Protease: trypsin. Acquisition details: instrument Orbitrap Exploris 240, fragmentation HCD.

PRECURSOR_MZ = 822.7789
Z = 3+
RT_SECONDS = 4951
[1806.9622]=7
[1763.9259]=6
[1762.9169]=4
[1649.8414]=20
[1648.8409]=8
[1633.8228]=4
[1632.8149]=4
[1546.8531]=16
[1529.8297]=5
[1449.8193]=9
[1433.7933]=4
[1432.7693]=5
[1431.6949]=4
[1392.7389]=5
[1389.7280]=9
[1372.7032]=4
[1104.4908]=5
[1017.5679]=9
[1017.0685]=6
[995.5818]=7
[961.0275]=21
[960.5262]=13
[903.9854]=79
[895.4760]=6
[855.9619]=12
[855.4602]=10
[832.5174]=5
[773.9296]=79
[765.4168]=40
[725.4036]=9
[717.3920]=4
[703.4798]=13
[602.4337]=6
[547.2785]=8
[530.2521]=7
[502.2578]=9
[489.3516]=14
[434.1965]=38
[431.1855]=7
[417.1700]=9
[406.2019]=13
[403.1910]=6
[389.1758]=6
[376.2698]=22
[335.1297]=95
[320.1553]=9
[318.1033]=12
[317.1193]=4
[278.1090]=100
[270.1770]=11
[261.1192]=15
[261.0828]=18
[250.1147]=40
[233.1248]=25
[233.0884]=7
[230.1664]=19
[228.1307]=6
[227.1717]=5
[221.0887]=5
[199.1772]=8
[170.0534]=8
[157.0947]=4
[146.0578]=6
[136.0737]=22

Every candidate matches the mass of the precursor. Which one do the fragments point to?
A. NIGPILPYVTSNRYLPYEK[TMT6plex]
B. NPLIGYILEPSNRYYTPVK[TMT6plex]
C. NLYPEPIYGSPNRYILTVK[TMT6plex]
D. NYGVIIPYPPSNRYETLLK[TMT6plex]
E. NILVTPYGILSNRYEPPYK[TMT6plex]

Choice D (NYGVIIPYPPSNRYETLLK[TMT6plex]).

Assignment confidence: almost certain, 99%
Ions assigned: 278.1090 -> b2 | 335.1297 -> b3 | 903.9854 -> y13^2+ | 773.9296 -> y11^2+ | 765.4168 -> y11-NH3^2+ | 250.1147 -> a2 | 434.1965 -> b4 | 233.1248 -> int(PY-CO) | 376.2698 -> y1 | 136.0737 -> imm. Y | 961.0275 -> y14^2+ M+1 | 230.1664 -> cleaved tag | 261.0828 -> b2-NH3 | 1546.8531 -> y11 | 261.1192 -> int(PY) | 489.3516 -> y2 | 406.2019 -> a4 | 960.5262 -> y14^2+ | 703.4798 -> y4 | 855.9619 -> y12^2+ M+1 | 318.1033 -> b3-NH3 | 270.1770 -> int(GVI) | 855.4602 -> y12^2+ | 725.4036 -> y10^2+ | 417.1700 -> b4-NH3 | 320.1553 -> int(YGV) | 1017.5679 -> y15^2+ M+1 | 547.2785 -> b5 | 199.1772 -> int(II-CO) | 1806.9622 -> y13 | 995.5818 -> y6 | 530.2521 -> b5-NH3 | 602.4337 -> y3 | 895.4760 -> y13-NH3^2+ | 1017.0685 -> y15^2+ | 221.0887 -> int(YG) | 1432.7693 -> y10-NH3 | 1529.8297 -> y11-NH3 | 832.5174 -> y5 | 227.1717 -> int(II) | 157.0947 -> int(GV) | 317.1193 -> b3-H2O